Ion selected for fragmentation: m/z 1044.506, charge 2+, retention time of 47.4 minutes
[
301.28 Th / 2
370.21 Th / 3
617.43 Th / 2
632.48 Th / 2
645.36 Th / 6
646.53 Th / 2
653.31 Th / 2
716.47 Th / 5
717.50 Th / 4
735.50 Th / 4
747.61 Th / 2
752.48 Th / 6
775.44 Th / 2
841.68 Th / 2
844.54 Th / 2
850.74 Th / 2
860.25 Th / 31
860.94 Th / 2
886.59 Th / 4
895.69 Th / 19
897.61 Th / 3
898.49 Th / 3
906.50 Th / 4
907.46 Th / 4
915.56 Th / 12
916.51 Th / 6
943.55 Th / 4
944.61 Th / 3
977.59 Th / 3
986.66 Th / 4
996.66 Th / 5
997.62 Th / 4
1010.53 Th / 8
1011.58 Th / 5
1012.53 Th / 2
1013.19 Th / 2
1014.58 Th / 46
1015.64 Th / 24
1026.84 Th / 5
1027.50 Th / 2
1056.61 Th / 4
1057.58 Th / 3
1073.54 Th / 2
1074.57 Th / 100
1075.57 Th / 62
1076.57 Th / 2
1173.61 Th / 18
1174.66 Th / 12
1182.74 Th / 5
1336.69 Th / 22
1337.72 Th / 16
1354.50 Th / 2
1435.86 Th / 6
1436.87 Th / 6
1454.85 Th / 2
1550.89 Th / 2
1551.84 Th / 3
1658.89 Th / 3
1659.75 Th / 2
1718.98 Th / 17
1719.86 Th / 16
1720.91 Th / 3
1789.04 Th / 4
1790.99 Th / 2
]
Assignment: AGAVAPGDVYIPAGNTGM[+15.9949]EPGK
Conf.: 90%
Other possibilities: none
Mods: oxidation on M18; Theoretical neutral mass: 2086.9994 Da; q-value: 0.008; Neutral mass: 2086.997 Da; Residues whose order the peaks leave open: A1-V4, P6-I11, G14-N15, G17-M18, P20-K22
Assigned peaks: 301.28 = y3 | 735.50 = y7 | 906.50 = y9 | 977.59 = y10 | 1074.57 = y11 | 1718.98 = y17 | 860.25 = y17++ | 895.69 = y18++ | 370.21 = b5 | 1014.58 = b11 | 1182.74 = b13 | 1454.85 = b16 | 1658.89 = b18 | 617.43 = y6-NH3 | 1056.61 = y11-H2O | 996.66 = b11-H2O | 1336.69 = b15-NH3 | 1436.87 = b16-H2O | 986.66 = a11 | 997.62 = b11-H2O iso1 | 1015.64 = b11 iso1 | 1075.57 = y11 iso1 | 1337.72 = b15-NH3 iso1 | 1659.75 = b18 iso1 | 1719.86 = y17 iso1

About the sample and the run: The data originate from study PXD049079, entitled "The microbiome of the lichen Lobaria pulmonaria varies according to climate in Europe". Recorded for this sample: organism: Lobaria pulmonaria; material: lichen thallus; extract: SDS-PAGE gel band tryptic digest. Protein digestion was performed with trypsin. These are CID spectra acquired on LTQ Orbitrap Elite. Fragment masses are of low resolution, good to about 0.5 m/z.